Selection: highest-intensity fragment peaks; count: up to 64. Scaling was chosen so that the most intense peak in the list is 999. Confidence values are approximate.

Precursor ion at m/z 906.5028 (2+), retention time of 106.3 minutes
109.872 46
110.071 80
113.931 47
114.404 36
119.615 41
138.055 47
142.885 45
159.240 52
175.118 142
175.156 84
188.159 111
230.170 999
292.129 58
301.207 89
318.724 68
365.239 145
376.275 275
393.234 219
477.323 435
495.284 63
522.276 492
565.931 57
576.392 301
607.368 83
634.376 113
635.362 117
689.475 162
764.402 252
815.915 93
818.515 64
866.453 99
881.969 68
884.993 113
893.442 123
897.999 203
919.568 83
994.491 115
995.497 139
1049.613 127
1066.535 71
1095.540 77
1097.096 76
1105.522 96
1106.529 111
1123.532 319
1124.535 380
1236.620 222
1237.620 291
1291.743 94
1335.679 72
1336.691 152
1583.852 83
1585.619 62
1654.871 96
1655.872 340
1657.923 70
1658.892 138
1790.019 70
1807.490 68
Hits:
#1 (tmt)-YELEETEIVTK(tmt) (confidence 0.99)
Theoretical neutral mass: 1810.9970 Da | Error: -3.3 ppm | Backbone bonds with an ion: 10 of 10 | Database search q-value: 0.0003 | Organism: Felis catus
Assigned peaks:
ion	m/z
y1	376.275
y2	477.323
y3	576.392
y4	689.475
y5	818.515
y6	919.568
b1	393.234
b2	522.276
b3	635.362
b4	764.402
b5	893.442
b6	994.491
b7	1123.532
b8	1236.620
b9	1335.679
b7-H2O	1105.522
a1	365.239
a3	607.368
a7	1095.540
prec-NH3(2+)	897.999
cleaved tag	230.170
b6 M+1	995.497
b7-H2O M+1	1106.529
b7 M+1	1124.535
b8 M+1	1237.620

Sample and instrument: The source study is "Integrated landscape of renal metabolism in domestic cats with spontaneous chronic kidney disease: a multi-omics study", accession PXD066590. Sample species: Felis catus. Experimental condition: material: kidney medulla. Protein cleavage by trypsin. Recorded on Orbitrap Fusion Lumos.